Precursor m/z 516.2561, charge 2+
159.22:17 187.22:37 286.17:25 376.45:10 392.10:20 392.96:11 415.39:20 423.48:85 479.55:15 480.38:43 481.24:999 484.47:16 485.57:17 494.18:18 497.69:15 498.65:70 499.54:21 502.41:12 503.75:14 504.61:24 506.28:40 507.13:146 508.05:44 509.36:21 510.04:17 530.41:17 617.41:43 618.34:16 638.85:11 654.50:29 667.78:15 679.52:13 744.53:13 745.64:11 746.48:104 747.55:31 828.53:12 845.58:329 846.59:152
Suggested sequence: SVVESYYGK (99%)
PTMs: none | Mass error: +0.5 ppm | Cleavages seen: 4 of 8 | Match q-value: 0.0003
Peak annotations:
* 617.41 = y5+
* 746.48 = y6+
* 845.58 = y7+
* 423.48 = y7++
* 286.17 = b3+
* 415.39 = b4+
* 502.41 = b5+
* 507.13 = parent-H2O++
* 618.34 = y5+ M+1
* 747.55 = y6+ M+1
* 846.59 = y7+ M+1

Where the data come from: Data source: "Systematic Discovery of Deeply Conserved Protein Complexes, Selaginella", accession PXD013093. Organism: Selaginella moellendorffii. Experimental condition: run type: fraction series; material: green tissue; extract: native protein extract, size exclusion chromatography; fraction: SEC fraction 26. Proteolysis was carried out with trypsin. Run on Orbitrap Fusion Lumos. Expect fragment mass errors of up to 0.5 m/z.